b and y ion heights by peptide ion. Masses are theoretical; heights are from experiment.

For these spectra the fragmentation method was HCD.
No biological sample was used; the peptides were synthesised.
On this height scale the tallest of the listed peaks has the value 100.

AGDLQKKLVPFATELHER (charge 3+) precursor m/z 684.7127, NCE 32
- 129.066 8.00 b2
- 175.119 21.00 y1
- 221.114 3.00 y3++
- 244.093 46.00 b3
- 277.656 4.00 y4++
- 304.162 9.00 y2
- 342.177 2.00 y5++
- 357.177 17.00 b4
- 371.216 2.00 b7++
- 392.701 13.00 y6++
- 427.758 13.00 b8++
- 441.220 28.00 y3
- 477.293 26.00 b9++
- 485.235 11.00 b5
- 501.754 11.00 y8++
- 525.819 4.00 b10++
- 550.280 100.00 y9++
- 554.305 39.99 y4
- 599.353 6.00 b11++
- 599.814 5.00 y10++
- 613.330 7.00 b6
- 634.872 4.00 b12++
- 683.347 30.00 y5
- 720.404 4.00 y12++
- 741.425 15.00 b7
- 749.917 3.00 b14++
- 784.395 64.01 y6
- 848.481 2.00 y14++
- 854.509 22.00 b8
- 855.432 81.98 y7
- 953.578 52.00 b9
- 1002.500 39.99 y8
- 1099.553 89.99 y9
- 1197.699 2.00 b11
- 1198.621 4.00 y10
- 1268.736 2.00 b12
- 1311.706 2.00 y11

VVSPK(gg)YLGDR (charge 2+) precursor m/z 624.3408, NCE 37
- 175.119 37.99 y1
- 199.144 38.99 b2
- 286.176 7.00 b3
- 290.146 3.00 y2
- 347.167 24.00 y3
- 433.230 7.00 y6++
- 460.251 27.00 y4
- 481.756 100.00 y7++
- 525.272 14.00 y8++
- 623.315 79.98 y5
- 865.453 40.99 y6
- 962.505 64.99 y7
- 1049.537 81.98 y8
- 1148.606 5.00 y9

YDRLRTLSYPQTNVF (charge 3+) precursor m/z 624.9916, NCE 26
- 166.086 32.01 y1
- 265.155 8.00 y2
- 503.277 1.00 b8++
- 584.809 28.00 b9++
- 633.336 2.00 b10++
- 697.365 43.99 b11++
- 747.889 18.01 b12++
- 804.910 100.00 b13++
- 854.444 45.00 b14++
- 855.452 10.00 y14++

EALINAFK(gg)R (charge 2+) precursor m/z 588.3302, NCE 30
- 175.119 7.00 y1
- 201.087 33.01 b2
- 314.171 28.00 b3
- 375.206 2.00 y5++
- 417.257 6.00 y2
- 427.255 2.00 b4
- 431.748 4.00 y6++
- 488.290 4.00 y7++
- 564.325 20.00 y3
- 612.335 1.00 b6
- 635.362 26.00 y4
- 749.405 100.00 y5
- 862.489 39.99 y6
- 975.573 9.00 y7

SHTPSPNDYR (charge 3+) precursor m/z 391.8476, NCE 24
- 175.119 11.00 y1
- 212.103 18.99 b4++
- 225.098 40.99 b2
- 227.108 2.00 y3++
- 255.619 9.00 b5++
- 304.145 8.00 b6++
- 326.146 60.01 b3
- 332.656 98.00 y5++
- 338.182 100.00 y2
- 361.167 1.00 b7++
- 423.199 6.00 b4
- 453.209 58.98 y3
- 475.222 5.00 y8++
- 510.231 85.01 b5
- 567.252 75.00 y4
- 664.305 64.01 y5
- 751.337 3.00 y6

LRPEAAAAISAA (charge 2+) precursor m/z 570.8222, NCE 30
- 161.092 20.00 y2
- 248.124 18.99 y3
- 270.192 3.00 b2
- 319.685 3.00 b6++
- 355.203 28.00 b7++
- 361.208 3.00 y4
- 390.722 54.00 b8++
- 447.264 11.00 b9++
- 490.780 18.01 b10++
- 496.288 5.00 b4
- 567.325 2.00 b5
- 638.362 12.00 b6
- 709.399 40.99 b7
- 780.436 100.00 b8
- 893.520 42.99 b9
- 980.552 18.01 b10

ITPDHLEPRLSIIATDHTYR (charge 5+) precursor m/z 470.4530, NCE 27
- 175.119 4.25 y1
- 215.139 34.03 b2
- 288.648 17.02 y4++
- 338.182 4.25 y2
- 346.162 4.25 y5++
- 396.685 6.38 y6++
- 432.204 6.38 y7++
- 439.230 14.89 y3
- 488.746 2.13 y8++
- 514.951 100.00 y13+++
- 530.283 34.03 b9++
- 557.965 8.51 y14+++
- 564.278 2.13 b5
- 576.289 8.51 y4
- 595.660 14.89 y15+++
- 630.341 4.25 b11++
- 641.346 21.28 y16+++
- 679.689 12.77 y17+++
- 691.316 4.25 y5
- 792.363 4.25 y6
- 863.401 2.13 y7
- 892.986 2.13 y15++

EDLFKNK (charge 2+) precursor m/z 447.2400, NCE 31
- 147.113 34.01 y1
- 245.077 50.00 b2
- 261.156 89.99 y2
- 268.663 9.00 y4++
- 325.205 37.01 y5++
- 358.161 11.00 b3
- 382.719 28.00 y6++
- 389.251 68.99 y3
- 505.229 1.00 b4
- 536.319 100.00 y4
- 649.403 39.99 y5
- 764.430 71.00 y6

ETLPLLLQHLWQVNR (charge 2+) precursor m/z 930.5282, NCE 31
- 175.119 15.00 y1
- 231.098 25.00 b2
- 289.162 14.00 y2
- 388.230 20.00 y3
- 516.289 18.01 y4
- 597.331 12.00 y9++
- 653.873 18.01 y10++
- 667.403 12.00 b6
- 702.368 37.99 y5
- 758.941 100.00 y12++
- 815.452 37.01 y6
- 952.511 77.98 y7
- 1080.570 87.01 y8
- 1193.654 75.00 y9
- 1306.738 25.00 y10
- 1516.875 49.00 y12

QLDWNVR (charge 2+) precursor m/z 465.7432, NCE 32
- 175.119 25.00 y1
- 242.150 4.00 b2
- 274.187 18.01 y2
- 287.658 2.00 y4++
- 388.230 54.98 y3
- 574.310 58.01 y4
- 689.337 100.00 y5
- 802.421 12.00 y6

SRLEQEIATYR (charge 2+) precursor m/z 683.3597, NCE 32
- 175.119 100.00 y1
- 486.267 33.33 b4
- 510.267 33.33 y4
- 623.351 66.65 y5
- 743.368 66.65 b6
- 880.452 66.65 y7
- 927.489 33.33 b8
- 1009.495 33.33 y8
- 1122.579 66.65 y9

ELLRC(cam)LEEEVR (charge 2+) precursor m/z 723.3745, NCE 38
- 175.119 66.99 y1
- 243.134 24.00 b2
- 274.187 100.00 y2
- 403.230 18.01 y3
- 512.319 10.00 b4
- 532.273 20.00 y4
- 602.311 4.00 y9++
- 658.853 20.00 y10++
- 661.315 16.00 y5
- 672.350 4.00 b5
- 774.399 16.00 y6
- 785.434 8.00 b6
- 914.476 25.00 b7
- 934.430 40.99 y7
- 1043.519 27.00 b8
- 1172.562 42.99 b9
- 1271.630 6.00 b10

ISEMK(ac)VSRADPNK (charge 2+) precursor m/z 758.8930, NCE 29
- 147.113 6.00 y1
- 201.123 2.00 b2
- 261.156 5.00 y2
- 330.166 4.00 b3
- 358.208 75.98 y3
- 461.206 2.00 b4
- 473.235 2.00 y4
- 544.273 2.00 y5
- 594.314 6.00 y10++
- 631.312 5.00 b5
- 658.835 10.00 y11++
- 700.374 2.00 y6
- 702.351 18.99 y12++
- 787.406 10.00 y7
- 886.474 9.00 y8
- 973.514 4.00 b8
- 1044.551 4.00 b9
- 1056.580 9.00 y9
- 1159.578 100.00 b10
- 1187.620 5.00 y10
- 1316.663 2.00 y11
- 1370.673 7.00 b12
- 1403.695 2.00 y12